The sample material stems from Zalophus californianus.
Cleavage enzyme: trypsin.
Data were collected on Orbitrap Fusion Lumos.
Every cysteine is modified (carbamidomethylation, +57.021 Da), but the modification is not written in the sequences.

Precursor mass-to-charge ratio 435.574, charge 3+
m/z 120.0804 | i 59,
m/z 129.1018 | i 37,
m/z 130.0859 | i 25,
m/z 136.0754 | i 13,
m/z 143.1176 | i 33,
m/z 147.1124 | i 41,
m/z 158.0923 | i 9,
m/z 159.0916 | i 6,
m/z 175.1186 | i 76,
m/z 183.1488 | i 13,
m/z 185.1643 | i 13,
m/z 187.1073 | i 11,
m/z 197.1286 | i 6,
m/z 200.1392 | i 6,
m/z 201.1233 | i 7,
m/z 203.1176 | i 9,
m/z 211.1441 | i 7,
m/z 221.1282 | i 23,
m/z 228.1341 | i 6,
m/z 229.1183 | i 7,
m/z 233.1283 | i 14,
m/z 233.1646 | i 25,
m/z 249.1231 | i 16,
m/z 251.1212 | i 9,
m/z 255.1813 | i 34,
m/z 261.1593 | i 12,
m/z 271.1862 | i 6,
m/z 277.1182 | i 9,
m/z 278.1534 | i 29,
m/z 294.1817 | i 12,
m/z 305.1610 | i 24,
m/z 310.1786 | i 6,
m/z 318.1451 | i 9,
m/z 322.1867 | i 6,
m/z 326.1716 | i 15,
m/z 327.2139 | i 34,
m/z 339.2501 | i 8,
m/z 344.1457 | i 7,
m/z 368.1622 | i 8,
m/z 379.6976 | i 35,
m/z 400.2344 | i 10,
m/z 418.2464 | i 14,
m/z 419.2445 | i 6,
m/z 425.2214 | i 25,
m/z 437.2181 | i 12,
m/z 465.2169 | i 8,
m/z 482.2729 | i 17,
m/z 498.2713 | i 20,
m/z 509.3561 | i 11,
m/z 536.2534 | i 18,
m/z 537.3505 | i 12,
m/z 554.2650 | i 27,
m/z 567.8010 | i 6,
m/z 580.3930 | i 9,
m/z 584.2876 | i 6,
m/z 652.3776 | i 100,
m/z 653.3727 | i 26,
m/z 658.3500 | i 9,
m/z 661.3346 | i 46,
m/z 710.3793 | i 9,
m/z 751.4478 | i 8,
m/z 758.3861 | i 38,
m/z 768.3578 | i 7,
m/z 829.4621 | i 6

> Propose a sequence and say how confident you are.
1) GLRPLDVEFMK (prob. 99%)

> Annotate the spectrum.
  147.1124 y1
  278.1534 y2
  425.2214 y3
  554.2650 y4
  768.3578 y6
  567.8010 y9^2+
  327.2139 b3
  537.3505 b5
  652.3776 b6
  751.4478 b7
  129.1018 y1-18
  130.0859 y1-17
  536.2534 y4-18
  143.1176 a2
  509.3561 a5
  326.1716 internal PLD
  344.1457 internal DVE
  482.2729 internal RPLD
  120.0804 imm(F)

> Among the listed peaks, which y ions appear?
y1, y2, y3, y4, y6 and y9.

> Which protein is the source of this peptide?
Septin-4 isoform X1 (SEPTIN4, A0A6J2AWZ3), residues 793 to 803.

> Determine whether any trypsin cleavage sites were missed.
No missed cleavages.